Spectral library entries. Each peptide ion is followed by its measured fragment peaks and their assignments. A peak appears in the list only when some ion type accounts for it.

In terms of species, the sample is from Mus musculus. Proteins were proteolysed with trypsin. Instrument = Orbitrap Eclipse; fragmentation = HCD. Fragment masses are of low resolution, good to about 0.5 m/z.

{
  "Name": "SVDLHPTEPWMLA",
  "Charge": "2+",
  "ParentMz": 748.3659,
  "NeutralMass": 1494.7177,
  "moz": [187.1, 203.1, 284.1, 302.1, 415.1, 416.2, 524.4, 552.3, 617.4, 739.4, 750.5, 861.4, 879.4, 976.5, 977.5],
  "y": [220, 820, 421, 134, 274, 101, 194, 702, 124, 121, 173, 251, 1000, 384, 104],
  "label": ["b2", "y2", "b3-H2O", "b3", "b4", "b4+i", "a5", "b5", "y5", "p-H2O(2+)", "b7", "b8-H2O", "b8", "b9", "b9+i"]
}
Match confidence: confident, 99%

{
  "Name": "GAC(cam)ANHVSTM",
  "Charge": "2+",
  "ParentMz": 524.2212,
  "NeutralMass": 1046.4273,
  "moz": [251.1, 289.1, 320.1, 460.2, 515.2, 574.3, 688.2, 710.2, 759.4, 779.3, 797.3, 880.3, 898.3, 919.3],
  "y": [1000, 399, 216, 284, 406, 189, 403, 628, 556, 268, 993, 342, 342, 701],
  "label": ["y2", "b3", "y3-H2O", "y8(2+)", "p-H2O(2+)", "y5", "y6", "b7", "y7", "b8-H2O", "b8", "b9-H2O", "b9", "y8"]
}
Match confidence: confident, 99%